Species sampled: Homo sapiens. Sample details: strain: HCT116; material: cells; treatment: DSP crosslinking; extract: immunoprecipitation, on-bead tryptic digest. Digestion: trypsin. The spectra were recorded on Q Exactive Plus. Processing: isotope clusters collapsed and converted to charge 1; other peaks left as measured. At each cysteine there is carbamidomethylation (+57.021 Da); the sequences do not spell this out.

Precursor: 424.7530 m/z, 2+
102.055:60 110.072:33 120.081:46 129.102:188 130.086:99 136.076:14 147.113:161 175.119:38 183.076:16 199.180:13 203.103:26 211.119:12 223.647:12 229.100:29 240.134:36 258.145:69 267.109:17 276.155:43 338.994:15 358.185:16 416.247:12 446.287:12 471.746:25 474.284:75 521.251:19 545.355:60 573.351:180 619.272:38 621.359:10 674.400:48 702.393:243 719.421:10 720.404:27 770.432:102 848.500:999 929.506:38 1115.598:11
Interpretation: ARFVVEK
Probability correct: 95%
Calculated monoisotopic mass: 847.4916 Da
Mass error: -0.2 ppm
Cleavages seen: 4 of 6
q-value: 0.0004
Species: Homo sapiens
Observed mass: 847.491 Da
Annotated peaks:
- immonium E, 102.055
- immonium F, 120.081
- y1-18, 129.102
- y1-17, 130.086
- y1, 147.113
- b2-17, 211.119
- y2-18, 258.145
- y2, 276.155
- b3-17, 358.185
- a4, 446.287
- b4, 474.284
- a5, 545.355
- b5, 573.351
- y5, 621.359
- a6, 674.400
- b6, 702.393
- p, 848.500